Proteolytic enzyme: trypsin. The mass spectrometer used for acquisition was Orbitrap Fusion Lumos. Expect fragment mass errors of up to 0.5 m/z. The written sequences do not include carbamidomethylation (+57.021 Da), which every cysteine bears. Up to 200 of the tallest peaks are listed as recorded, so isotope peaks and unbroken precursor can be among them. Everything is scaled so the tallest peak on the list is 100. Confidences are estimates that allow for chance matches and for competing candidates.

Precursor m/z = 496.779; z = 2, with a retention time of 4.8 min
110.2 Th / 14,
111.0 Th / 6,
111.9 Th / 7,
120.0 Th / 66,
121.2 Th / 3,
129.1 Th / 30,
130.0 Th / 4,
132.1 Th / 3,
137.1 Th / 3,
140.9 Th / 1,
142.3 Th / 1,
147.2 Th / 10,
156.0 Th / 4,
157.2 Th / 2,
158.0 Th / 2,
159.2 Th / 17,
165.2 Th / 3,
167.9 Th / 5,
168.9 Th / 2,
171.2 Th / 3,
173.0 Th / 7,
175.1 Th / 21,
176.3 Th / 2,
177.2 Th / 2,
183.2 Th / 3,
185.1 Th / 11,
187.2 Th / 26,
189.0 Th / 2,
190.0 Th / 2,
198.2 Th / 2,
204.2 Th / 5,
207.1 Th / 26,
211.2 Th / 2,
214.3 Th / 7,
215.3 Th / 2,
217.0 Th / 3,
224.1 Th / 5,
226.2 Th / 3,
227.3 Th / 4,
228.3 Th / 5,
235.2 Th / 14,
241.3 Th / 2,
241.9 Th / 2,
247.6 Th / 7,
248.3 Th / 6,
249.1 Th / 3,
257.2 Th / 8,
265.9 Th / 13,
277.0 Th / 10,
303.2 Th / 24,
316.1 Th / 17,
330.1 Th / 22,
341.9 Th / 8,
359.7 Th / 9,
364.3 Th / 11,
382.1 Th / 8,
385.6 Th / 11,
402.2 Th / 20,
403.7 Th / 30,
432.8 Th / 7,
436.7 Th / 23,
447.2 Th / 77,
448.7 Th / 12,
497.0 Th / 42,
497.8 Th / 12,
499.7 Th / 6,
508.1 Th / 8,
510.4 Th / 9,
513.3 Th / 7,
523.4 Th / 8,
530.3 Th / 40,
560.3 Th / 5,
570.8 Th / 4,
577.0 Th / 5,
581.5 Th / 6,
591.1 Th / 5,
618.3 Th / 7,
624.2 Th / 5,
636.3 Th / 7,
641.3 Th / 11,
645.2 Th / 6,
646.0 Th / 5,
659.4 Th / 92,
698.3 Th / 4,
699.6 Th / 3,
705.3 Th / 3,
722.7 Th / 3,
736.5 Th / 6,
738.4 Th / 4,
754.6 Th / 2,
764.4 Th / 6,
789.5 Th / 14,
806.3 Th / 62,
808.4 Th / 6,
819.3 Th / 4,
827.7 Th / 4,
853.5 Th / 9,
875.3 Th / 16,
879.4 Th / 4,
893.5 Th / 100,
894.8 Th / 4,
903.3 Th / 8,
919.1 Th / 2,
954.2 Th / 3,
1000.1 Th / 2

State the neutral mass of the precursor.
991.543 Da, the result of (m/z minus 1.00728) times 2.

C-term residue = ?
Arginine, i.e. R.

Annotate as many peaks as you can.
mz,ion
120.0,F immonium
159.2,a_2
175.1,y_1
187.2,b_2
265.9,y_4++
303.2,y_2
316.1,b_3-H2O
330.1,y_5++
402.2,y_3
403.7,y_6++
447.2,y_7++
513.3,y_4-NH3
530.3,y_4
591.1,b_5
641.3,y_5-H2O
659.4,y_5
789.5,y_6-NH3
806.3,y_6
893.5,y_7

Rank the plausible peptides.
  VSFEQVKR [0.99]

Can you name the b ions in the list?
b2 and b5.

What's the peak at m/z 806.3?
The ion at m/z 806.3 is y_6, corresponding to the last 6 residues (FEQVKR), charge 1+.

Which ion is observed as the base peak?
m/z 893.5 is y_7: the last 7 residues (SFEQVKR), charge 1+.

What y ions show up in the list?
y1, y2, y3, y4, y5, y6 and y7.